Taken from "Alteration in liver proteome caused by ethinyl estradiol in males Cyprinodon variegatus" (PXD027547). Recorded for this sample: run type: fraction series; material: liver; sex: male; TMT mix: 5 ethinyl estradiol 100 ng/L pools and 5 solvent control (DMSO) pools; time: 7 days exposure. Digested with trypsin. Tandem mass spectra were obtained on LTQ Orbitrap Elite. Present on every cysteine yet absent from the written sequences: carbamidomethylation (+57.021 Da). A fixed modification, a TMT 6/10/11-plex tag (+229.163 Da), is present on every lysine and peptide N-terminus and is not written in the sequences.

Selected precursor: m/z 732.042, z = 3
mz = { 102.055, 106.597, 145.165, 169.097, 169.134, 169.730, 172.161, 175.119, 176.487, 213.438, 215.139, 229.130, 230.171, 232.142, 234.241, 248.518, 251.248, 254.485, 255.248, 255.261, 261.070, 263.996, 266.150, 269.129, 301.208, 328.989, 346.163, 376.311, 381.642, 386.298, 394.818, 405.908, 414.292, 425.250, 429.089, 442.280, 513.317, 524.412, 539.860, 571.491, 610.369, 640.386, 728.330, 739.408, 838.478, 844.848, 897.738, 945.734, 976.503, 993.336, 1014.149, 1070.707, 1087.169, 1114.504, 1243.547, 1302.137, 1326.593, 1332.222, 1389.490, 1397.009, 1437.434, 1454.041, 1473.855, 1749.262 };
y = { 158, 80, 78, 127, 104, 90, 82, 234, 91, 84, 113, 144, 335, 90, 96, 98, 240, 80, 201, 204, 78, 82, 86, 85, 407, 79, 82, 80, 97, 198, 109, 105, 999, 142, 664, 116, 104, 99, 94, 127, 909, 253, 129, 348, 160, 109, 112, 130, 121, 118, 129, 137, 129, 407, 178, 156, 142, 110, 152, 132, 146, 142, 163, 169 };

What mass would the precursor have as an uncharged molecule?
The value is 2193.104 Da, the product of (m/z − 1.00728) and 3.

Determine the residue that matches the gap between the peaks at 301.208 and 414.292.
Observed 113.084, residue mass 113.084, matched to leucine or isoleucine (L/I).

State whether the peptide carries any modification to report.
No, nothing to report.

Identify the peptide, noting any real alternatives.
AIPEEDDDELVEPAPVAR
Confidence: 99%
Close rivals: -

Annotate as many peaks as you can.
E immonium (102.055) | int PA (169.097) | y_1 (175.119) | y_2-NH3 (229.130) | whole tag (230.171) | int PAP (266.150) | b_1 (301.208) | a_2 (386.298) | b_2 (414.292) | y_4-NH3 (425.250) | y_4 (442.280) | y_5 (513.317) | y_6 (610.369) | b_4 (640.386) | y_7 (739.408) | y_8 (838.478) | b_8 (1114.504) | b_9 (1243.547)